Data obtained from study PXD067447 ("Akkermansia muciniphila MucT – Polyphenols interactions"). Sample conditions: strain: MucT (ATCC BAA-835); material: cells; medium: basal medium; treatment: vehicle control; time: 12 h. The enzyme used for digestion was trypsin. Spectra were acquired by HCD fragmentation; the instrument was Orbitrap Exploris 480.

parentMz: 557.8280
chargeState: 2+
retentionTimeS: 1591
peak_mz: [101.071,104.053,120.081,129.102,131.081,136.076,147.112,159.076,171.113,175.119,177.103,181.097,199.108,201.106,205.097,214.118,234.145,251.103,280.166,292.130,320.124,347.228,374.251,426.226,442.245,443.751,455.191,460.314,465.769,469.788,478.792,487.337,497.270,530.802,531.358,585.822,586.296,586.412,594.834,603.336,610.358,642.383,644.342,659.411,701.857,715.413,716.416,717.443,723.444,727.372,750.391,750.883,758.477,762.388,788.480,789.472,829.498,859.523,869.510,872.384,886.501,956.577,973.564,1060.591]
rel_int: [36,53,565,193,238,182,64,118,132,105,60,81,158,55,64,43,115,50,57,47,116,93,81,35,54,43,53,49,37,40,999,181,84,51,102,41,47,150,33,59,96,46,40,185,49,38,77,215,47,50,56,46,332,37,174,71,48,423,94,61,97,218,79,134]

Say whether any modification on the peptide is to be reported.
Modifications to report: none.

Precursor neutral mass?
From (m/z − 1.00728) × 2 we get 1113.641 Da.

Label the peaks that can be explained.
y1 +K = 147.112, y2 +S = 234.145, y3 +L = 347.228, y4 +I = 460.314, y6 +QA = 659.411, y7 +V = 758.477, y8 +T = 859.523, y9 +P = 956.577, y9++ = 478.792, b2 +SA = 159.076, y1-H2O = 129.102, y6-NH3 = 642.383, y9-H2O++ = 469.788, a2 = 131.081, int. PT-CO = 171.113, int. PT-H2O = 181.097, int. PT = 199.108, int. PTVQA = 497.270, int. PTVQAI = 610.358, immonium Q = 101.071

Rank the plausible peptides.
SAPTVQAILSK (confidence 99%)
Probable co-eluting peptide: FGDYQSNAAMVLAKR/3 at m/z 557.62, with y1 = 175.119, b2 = 205.097, b3 = 320.124, y3 = 374.251, y4 = 487.337, y6 = 717.443, y7 = 788.480, y9 = 973.564, y10 = 1060.591